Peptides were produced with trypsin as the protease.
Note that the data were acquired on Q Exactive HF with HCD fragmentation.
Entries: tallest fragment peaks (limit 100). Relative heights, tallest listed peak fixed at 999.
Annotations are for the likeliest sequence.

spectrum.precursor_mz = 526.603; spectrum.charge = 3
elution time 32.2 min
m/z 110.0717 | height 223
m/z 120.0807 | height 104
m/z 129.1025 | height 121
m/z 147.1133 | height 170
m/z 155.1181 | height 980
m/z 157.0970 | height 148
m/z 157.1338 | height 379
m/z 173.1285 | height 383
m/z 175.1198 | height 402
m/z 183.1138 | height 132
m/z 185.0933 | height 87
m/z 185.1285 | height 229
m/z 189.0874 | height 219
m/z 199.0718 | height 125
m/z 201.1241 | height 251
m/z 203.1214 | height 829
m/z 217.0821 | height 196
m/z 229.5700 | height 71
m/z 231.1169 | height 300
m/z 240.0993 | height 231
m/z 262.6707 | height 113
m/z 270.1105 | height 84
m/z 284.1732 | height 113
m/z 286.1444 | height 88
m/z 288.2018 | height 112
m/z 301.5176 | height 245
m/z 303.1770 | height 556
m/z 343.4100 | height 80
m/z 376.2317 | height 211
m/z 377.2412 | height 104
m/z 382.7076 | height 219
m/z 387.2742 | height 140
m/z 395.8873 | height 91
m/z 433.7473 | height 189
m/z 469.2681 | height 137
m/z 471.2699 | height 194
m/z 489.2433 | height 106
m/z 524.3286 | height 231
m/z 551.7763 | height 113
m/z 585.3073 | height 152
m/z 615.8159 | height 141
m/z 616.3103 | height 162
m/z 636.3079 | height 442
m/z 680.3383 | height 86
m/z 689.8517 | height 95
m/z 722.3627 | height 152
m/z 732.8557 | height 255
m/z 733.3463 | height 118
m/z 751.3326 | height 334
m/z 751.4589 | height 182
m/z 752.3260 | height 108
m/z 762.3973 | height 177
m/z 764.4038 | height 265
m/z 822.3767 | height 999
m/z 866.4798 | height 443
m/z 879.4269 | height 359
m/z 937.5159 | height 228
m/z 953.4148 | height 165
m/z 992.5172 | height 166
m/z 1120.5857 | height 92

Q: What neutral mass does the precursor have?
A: 1576.787 Da, found by subtracting 1.00728 from the m/z and multiplying the difference by 3.

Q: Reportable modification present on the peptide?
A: No modifications to list.

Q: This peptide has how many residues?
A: 13 residues.

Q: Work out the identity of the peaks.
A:
147.1133 → y_1
764.4038 → y_6
382.7076 → y_6^2+
879.4269 → y_7
992.5172 → y_8
1120.5857 → y_9
732.8557 → y_12^2+
201.1241 → b_2
129.1025 → y_1-H2O
615.8159 → y_10-H2O^2+
616.3103 → y_10-NH3^2+
680.3383 → y_11-H2O^2+
183.1138 → b_2-H2O
173.1285 → a_2
120.0807 → imm F

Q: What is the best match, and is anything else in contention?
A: LSEQQLDGFRQEK
Probability correct: 99%
Other candidates: none in contention
Probably co-isolated: VMADFADGAR, 2+, precursor 526.75. Ions: y_1 175.1198, b_2 231.1169, y_3 303.1770, y_5 489.2433, y_6 636.3079, y_8 822.3767, y_9 953.4148